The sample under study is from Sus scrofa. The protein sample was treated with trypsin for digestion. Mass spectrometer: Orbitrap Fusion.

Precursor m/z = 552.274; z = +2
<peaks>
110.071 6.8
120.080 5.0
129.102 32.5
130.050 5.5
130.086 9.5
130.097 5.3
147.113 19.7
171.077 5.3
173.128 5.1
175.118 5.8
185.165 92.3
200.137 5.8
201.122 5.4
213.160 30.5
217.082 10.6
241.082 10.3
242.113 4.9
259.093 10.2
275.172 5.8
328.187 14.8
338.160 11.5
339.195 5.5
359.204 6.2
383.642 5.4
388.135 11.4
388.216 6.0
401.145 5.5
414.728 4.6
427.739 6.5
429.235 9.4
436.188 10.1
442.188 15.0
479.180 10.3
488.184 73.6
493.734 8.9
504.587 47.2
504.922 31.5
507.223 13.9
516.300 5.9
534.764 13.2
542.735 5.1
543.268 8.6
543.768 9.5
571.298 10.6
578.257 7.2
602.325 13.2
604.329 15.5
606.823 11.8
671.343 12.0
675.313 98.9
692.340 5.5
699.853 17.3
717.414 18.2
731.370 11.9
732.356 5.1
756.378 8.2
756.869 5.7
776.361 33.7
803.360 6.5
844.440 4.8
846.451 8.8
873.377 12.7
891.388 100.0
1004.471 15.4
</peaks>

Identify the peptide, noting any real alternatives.
VLDTPAAC[+58.0055]QK (99%)

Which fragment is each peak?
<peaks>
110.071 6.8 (unassigned)
120.080 5.0 (unassigned)
129.102 32.5 (y1-H2O)
130.050 5.5 (unassigned)
130.086 9.5 (y1-NH3)
130.097 5.3 (unassigned)
147.113 19.7 (y1)
171.077 5.3 (unassigned)
173.128 5.1 (unassigned)
175.118 5.8 (unassigned)
185.165 92.3 (a2)
200.137 5.8 (unassigned)
201.122 5.4 (unassigned)
213.160 30.5 (b2)
217.082 10.6 (internal DT)
241.082 10.3 (unassigned)
242.113 4.9 (unassigned)
259.093 10.2 (unassigned)
275.172 5.8 (y2)
328.187 14.8 (b3)
338.160 11.5 (y6++)
339.195 5.5 (unassigned)
359.204 6.2 (unassigned)
383.642 5.4 (unassigned)
388.135 11.4 (unassigned)
388.216 6.0 (unassigned)
401.145 5.5 (unassigned)
414.728 4.6 (unassigned)
427.739 6.5 (unassigned)
429.235 9.4 (b4)
436.188 10.1 (y3)
442.188 15.0 (unassigned)
479.180 10.3 (unassigned)
488.184 73.6 (unassigned)
493.734 8.9 (y9-H2O++)
504.587 47.2 (unassigned)
504.922 31.5 (unassigned)
507.223 13.9 (y4)
516.300 5.9 (unassigned)
534.764 13.2 (unassigned)
542.735 5.1 (unassigned)
543.268 8.6 (prec-H2O++)
543.768 9.5 (prec-H2O++ iso1)
571.298 10.6 (unassigned)
578.257 7.2 (y5)
602.325 13.2 (unassigned)
604.329 15.5 (unassigned)
606.823 11.8 (unassigned)
671.343 12.0 (unassigned)
675.313 98.9 (y6)
692.340 5.5 (unassigned)
699.853 17.3 (unassigned)
717.414 18.2 (unassigned)
731.370 11.9 (unassigned)
732.356 5.1 (unassigned)
756.378 8.2 (unassigned)
756.869 5.7 (unassigned)
776.361 33.7 (y7)
803.360 6.5 (unassigned)
844.440 4.8 (unassigned)
846.451 8.8 (unassigned)
873.377 12.7 (y8-H2O)
891.388 100.0 (y8)
1004.471 15.4 (y9)
</peaks>